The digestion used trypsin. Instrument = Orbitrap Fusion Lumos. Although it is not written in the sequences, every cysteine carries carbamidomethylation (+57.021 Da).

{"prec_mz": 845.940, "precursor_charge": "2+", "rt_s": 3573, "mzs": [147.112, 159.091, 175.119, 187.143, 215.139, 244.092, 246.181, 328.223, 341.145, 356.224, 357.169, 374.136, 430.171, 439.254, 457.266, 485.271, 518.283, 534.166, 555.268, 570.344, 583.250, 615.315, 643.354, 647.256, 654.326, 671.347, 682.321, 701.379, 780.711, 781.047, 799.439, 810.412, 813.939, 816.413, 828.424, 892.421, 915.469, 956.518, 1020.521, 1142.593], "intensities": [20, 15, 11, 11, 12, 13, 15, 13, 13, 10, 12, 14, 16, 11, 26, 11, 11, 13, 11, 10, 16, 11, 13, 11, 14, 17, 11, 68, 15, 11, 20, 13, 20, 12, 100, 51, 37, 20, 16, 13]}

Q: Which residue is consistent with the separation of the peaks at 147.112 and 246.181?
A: Spacing 99.069 -> valine (V), residue mass 99.068.

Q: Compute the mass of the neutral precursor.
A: 1689.865 Da, i.e. (m/z − 1.00728) × 2.

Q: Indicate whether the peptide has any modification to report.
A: Yes. To report: oxidation on M9.

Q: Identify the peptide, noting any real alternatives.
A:
#1 KLNEWKPEM[+15.9949]CLVK - 99%

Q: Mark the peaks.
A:
y1: 147.11
Imm-W: 159.09
y2: 246.18
b3: 356.22
internal PEM[+15.9949]: 374.14
internal NEW: 430.17
b4: 485.27
internal PEM[+15.9949]C: 534.17
a5: 643.35
b5-NH3: 654.33
b5: 671.35
b6: 799.44
prec-CH4SO++: 813.94
y7-CH4SO: 828.42
y7: 892.42
y8-CH4SO: 956.52
y8: 1020.52
y9-CH4SO: 1142.59